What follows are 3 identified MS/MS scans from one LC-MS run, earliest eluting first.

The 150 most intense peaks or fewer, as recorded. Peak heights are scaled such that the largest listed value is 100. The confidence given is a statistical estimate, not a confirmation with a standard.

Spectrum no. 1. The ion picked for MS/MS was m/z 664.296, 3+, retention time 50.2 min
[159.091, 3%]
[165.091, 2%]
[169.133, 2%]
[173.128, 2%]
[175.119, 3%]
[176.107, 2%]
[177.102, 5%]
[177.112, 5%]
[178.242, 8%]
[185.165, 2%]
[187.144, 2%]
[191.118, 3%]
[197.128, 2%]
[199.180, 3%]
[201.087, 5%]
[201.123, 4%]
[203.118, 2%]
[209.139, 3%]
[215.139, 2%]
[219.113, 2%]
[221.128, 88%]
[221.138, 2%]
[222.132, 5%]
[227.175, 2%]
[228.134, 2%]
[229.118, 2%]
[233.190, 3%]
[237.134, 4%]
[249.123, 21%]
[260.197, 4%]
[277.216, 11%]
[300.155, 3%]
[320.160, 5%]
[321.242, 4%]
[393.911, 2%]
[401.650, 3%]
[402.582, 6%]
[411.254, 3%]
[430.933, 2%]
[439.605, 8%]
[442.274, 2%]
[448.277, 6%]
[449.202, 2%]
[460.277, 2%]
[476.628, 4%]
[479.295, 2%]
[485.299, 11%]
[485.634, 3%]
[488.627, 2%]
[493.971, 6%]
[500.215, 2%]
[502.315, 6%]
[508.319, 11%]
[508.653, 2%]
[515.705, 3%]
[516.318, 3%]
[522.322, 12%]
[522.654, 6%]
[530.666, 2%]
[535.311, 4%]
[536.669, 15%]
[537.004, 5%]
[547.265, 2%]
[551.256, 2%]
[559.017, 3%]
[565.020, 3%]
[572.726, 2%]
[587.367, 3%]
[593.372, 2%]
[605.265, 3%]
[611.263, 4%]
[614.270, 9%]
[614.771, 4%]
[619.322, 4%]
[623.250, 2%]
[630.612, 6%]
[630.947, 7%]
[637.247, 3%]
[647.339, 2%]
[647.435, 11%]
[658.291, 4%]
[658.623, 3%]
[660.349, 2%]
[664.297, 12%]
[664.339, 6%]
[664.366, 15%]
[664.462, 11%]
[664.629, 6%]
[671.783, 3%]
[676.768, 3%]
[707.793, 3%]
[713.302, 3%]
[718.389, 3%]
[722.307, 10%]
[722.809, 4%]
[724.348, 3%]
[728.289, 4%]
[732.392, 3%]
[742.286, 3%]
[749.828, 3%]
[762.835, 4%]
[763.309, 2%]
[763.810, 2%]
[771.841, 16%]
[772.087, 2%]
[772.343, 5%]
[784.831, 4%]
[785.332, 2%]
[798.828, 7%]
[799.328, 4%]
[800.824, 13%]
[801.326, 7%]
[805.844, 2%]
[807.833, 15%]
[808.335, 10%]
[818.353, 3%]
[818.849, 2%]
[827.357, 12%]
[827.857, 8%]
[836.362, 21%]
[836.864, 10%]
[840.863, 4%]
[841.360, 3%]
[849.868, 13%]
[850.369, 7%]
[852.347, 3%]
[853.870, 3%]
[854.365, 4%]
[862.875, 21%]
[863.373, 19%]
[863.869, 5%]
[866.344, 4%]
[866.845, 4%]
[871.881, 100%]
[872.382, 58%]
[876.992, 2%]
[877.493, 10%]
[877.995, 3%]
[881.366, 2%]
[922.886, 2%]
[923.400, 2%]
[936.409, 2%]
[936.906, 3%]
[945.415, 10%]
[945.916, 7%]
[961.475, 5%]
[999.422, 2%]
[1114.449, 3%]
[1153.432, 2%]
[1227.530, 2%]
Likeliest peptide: TFAEVTDLDNEVNNMLK plus a calcium ion in place of two protons (+37.947 Da), site not determined - 0.90
Protein match: Laminin subunit gamma-1 (LAMC1, P11047); Measured neutral mass: 1989.866 Da
Identified fragments: 260.197 y2 +LK, 619.322 y5 +NNM, 718.389 y6 +V, 961.475 y8 +NE, 1114.449 y9 +D[+37.9469], 1227.530 y10 +L, 614.270 y10^2, 671.783 y11^2 +D, 722.307 y12^2 +T, 771.841 y13^2 +V, 836.362 y14^2 +E, 871.881 y15^2 +A, 945.415 y16^2 +F, 630.612 y16^3, 249.123 b2 +TF, 320.160 b3 +A, 449.202 b4 +E, 605.265 y10-18^2, 713.302 y12-18^2, 762.835 y13-18^2, 827.357 y14-18^2, 862.875 y15-18^2, 936.409 y16-18^2, 936.906 y16-17^2, 221.128 a2, 658.291 prec-18^3, 664.297 prec^3, 173.128 int(VT-28), 191.118 int(FA-28), 201.087 int(AE), 201.123 int(VT), 219.113 int(FA), 229.118 int(EV), 300.155 int(AEV), 222.132 a2 isotope, 614.771 y10^2 isotope, 630.947 y16^3 isotope, 658.623 prec-18^3 isotope, 722.809 y12^2 isotope, 772.343 y13^2 isotope, 827.857 y14-18^2 isotope, 836.864 y14^2 isotope, 863.373 y15-18^2 isotope, 863.869 y15-18^2 2nd isotope, 872.382 y15^2 isotope, 945.916 y16^2 isotope

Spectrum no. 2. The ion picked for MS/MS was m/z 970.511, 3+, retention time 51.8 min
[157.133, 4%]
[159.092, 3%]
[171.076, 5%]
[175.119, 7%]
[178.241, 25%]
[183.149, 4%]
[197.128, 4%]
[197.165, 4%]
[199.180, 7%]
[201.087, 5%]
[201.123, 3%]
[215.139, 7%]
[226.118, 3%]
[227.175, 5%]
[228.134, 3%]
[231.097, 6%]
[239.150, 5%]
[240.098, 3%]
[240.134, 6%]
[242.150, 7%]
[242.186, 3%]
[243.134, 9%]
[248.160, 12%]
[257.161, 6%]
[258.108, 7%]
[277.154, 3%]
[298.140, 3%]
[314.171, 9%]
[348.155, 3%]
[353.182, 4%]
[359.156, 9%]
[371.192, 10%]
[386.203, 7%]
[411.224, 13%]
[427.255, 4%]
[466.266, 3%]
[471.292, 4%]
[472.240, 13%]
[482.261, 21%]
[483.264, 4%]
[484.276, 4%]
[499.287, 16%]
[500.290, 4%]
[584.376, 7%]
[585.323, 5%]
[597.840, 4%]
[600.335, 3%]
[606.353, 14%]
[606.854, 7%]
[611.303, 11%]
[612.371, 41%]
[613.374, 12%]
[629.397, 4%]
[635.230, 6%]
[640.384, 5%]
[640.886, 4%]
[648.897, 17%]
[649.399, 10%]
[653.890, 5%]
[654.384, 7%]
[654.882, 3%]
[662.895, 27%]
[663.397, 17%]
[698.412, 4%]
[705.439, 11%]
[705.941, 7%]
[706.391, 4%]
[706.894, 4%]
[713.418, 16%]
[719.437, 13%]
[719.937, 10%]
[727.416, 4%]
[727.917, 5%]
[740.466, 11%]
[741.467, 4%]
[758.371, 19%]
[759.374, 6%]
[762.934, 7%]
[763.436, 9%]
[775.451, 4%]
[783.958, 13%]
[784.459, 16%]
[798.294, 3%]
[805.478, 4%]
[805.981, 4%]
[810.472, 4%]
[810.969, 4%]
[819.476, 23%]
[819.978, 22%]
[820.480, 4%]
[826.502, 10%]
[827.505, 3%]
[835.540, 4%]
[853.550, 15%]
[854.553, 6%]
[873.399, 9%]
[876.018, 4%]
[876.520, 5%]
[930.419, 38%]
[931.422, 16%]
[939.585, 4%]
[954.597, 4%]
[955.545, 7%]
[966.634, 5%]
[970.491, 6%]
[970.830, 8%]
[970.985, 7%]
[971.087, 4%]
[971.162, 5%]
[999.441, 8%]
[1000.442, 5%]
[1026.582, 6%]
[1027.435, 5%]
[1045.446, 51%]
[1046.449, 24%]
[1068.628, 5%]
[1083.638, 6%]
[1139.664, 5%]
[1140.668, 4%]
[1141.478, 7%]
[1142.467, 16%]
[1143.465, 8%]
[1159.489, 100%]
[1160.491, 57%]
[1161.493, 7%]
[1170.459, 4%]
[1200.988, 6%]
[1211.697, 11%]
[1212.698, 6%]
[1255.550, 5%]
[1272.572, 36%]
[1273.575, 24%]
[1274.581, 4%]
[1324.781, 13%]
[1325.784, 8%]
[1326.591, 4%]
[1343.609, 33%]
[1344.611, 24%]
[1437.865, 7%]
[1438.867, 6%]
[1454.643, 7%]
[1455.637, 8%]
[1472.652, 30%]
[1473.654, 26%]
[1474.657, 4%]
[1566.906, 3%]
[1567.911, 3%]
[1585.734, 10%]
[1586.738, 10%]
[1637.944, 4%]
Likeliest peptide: KQEIIKITEQLIEAINN[+0.9840]GDFEAYTK - 0.99
Monoisotopic mass: 2908.5070 Da; Intensity explained: 80%; Protein match: Calcium/calmodulin-dependent protein kinase type II subunit gamma (CAMK2G, Q13555); Measured neutral mass: 2908.511 Da; Order not shown by the fragments: K1-Q2, T24-K25
Identified fragments: 248.160 y2 +TK, 411.224 y3 +Y, 482.261 y4 +A, 611.303 y5 +E, 758.371 y6 +F, 873.399 y7 +D, 930.419 y8 +G, 1045.446 y9 +N[+0.9840], 1159.489 y10 +N, 1272.572 y11 +I, 1343.609 y12 +A, 1472.652 y13 +E, 1585.734 y14 +I, 257.161 b2 +KQ, 386.203 b3 +E, 499.287 b4 +I, 612.371 b5 +I, 740.466 b6 +K, 853.550 b7 +I, 954.597 b8 +T, 1083.638 b9 +E, 1211.697 b10 +Q, 606.353 b10^2, 1324.781 b11 +L, 662.895 b11^2, 1437.865 b12 +I, 719.437 b12^2, 1566.906 b13 +E, 783.958 b13^2, 1637.944 b14 +A, 819.476 b14^2, 876.018 b15^2 +I, 1027.435 y9-18, 1141.478 y10-18, 1142.467 y10-17, 1255.550 y11-17, 1326.591 y12-17, 1454.643 y13-18, 1455.637 y13-17, 239.150 b2-18, 240.134 b2-17, 835.540 b7-18, 597.840 b10-17^2, 653.890 b11-18^2, 654.384 b11-17^2, 775.451 b13-17^2, 810.472 b14-18^2, 810.969 b14-17^2, 471.292 a4, 584.376 a5, 197.128 int(IT-18), 199.180 int(II-28), 201.087 int(EA), 215.139 int(IT), 227.175 int(II), 228.134 int(IN), 231.097 int(TE), 240.098 int(QE-18), 242.150 int(QL), 242.186 int(IK), 243.134 int(EI), 258.108 int(QE), 314.171 int(IEA), 348.155 int(FEA), 353.182 int(QEI-18), 359.156 int(TEQ), 371.192 int(QEI), 427.255 int(LIEA), 472.240 int(ITEQ), 484.276 int(QEII), 483.264 y4 isotope, 500.290 b4 isotope, 606.854 b10^2 isotope, 613.374 b5 isotope, 654.882 b11-17^2 isotope, 663.397 b11^2 isotope, 719.937 b12^2 isotope, 741.467 b6 isotope, 759.374 y6 isotope, 784.459 b13^2 isotope, 819.978 b14^2 isotope, 820.480 b14^2 2nd isotope, 854.553 b7 isotope, 876.520 b15^2 isotope, 931.422 y8 isotope, 1046.449 y9 isotope, 1143.465 y10-17 isotope, 1160.491 y10 isotope, 1161.493 y10 2nd isotope, 1212.698 b10 isotope, 1273.575 y11 isotope, 1274.581 y11 2nd isotope, 1325.784 b11 isotope, 1344.611 y12 isotope, 1438.867 b12 isotope, 1473.654 y13 isotope, 1474.657 y13 2nd isotope, 1567.911 b13 isotope, 1586.738 y14 isotope

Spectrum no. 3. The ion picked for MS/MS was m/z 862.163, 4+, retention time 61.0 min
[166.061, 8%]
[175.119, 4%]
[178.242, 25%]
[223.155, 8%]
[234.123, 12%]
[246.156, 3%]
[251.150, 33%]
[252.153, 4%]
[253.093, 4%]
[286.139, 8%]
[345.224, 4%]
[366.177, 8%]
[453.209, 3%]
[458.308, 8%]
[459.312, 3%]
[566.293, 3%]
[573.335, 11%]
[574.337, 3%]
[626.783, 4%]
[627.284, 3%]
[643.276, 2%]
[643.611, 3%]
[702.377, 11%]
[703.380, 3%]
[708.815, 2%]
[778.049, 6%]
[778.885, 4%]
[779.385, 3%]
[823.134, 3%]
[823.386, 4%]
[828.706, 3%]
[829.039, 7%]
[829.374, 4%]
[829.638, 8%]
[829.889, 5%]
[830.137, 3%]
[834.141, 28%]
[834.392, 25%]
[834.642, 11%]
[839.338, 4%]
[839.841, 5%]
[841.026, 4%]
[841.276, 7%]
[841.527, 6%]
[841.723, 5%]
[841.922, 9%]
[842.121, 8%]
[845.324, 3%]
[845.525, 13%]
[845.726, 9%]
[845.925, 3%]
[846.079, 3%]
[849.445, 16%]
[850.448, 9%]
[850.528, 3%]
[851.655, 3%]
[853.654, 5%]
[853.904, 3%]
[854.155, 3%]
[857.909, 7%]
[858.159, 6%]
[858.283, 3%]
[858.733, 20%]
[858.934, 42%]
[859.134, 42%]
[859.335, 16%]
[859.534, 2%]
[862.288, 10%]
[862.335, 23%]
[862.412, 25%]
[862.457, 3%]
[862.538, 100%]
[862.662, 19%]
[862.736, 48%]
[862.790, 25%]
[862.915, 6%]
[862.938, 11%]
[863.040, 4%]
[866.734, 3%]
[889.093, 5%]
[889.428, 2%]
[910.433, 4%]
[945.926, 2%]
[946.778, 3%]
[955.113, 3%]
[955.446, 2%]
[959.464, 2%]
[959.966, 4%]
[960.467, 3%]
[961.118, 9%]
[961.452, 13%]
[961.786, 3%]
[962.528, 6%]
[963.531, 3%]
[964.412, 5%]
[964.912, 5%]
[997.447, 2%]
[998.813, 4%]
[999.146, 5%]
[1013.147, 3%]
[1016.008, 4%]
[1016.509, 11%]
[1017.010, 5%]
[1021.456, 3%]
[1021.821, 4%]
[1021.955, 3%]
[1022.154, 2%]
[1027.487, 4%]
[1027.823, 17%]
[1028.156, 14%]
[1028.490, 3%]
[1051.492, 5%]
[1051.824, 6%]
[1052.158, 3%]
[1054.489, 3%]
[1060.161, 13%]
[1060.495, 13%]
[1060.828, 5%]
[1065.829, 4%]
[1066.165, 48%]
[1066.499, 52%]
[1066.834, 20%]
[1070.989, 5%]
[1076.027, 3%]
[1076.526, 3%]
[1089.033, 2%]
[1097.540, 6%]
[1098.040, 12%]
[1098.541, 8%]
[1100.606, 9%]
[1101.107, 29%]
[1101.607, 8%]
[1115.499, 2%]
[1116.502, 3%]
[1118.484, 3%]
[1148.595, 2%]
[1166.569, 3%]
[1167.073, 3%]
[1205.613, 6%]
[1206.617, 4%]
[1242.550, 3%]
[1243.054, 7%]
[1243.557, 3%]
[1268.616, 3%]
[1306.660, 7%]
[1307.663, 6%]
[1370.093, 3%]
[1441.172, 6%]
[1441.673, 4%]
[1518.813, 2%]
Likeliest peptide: LHDSISEEGFHYLVFDLVTGGELFEDIVAR with a calcium ion in place of two protons (+37.947 Da); the site is not settled - 0.90
Measured neutral mass: 3444.623 Da
Identified fragments: 175.119 y1 +R, 246.156 y2 +A, 345.224 y3 +V, 458.308 y4 +I, 573.335 y5 +D, 702.377 y6 +E, 849.445 y7 +F, 962.528 y8 +L, 1148.595 y10 +GE, 1205.613 y11 +G, 1306.660 y12 +T, 1518.813 y14 +LV, 959.464 y17^2 +VFD[+37.9469], 1016.008 y18^2 +L, 1097.540 y19^2 +Y, 1027.487 y27^3, 1065.829 y28^3 +D, 251.150 b2 +LH, 366.177 b3 +D, 453.209 b4 +S, 566.293 b5 +I, 1115.499 b10, 626.783 b11^2 +H, 964.412 b16^2, 643.276 b16^3, 1242.550 b22^2, 828.706 b22^3, 1089.033 y19-17^2, 223.155 a2, 857.909 prec-17^4, 252.153 b2 isotope, 459.312 y4 isotope, 574.337 y5 isotope, 627.284 b11^2 isotope, 643.611 b16^3 isotope, 703.380 y6 isotope, 829.039 b22^3 isotope, 829.374 b22^3 2nd isotope, 850.448 y7 isotope, 858.159 prec-17^4 isotope, 959.966 y17^2 isotope, 960.467 y17^2 2nd isotope, 963.531 y8 isotope, 964.912 b16^2 isotope, 1098.040 y19^2 isotope, 1098.541 y19^2 2nd isotope, 1116.502 b10 isotope, 1206.617 y11 isotope, 1243.054 b22^2 isotope, 1243.557 b22^2 2nd isotope, 1307.663 y12 isotope

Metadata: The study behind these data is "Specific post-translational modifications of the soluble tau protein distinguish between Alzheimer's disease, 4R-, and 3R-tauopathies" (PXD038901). Taxonomy: Homo sapiens. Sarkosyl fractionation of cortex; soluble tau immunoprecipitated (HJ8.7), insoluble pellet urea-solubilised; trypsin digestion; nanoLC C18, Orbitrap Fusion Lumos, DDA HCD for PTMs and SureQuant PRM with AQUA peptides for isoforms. Sample details: material: post mortem brain cortex. For digestion, trypsin was used. MS instrument: Orbitrap Fusion Lumos | fragmentation: HCD.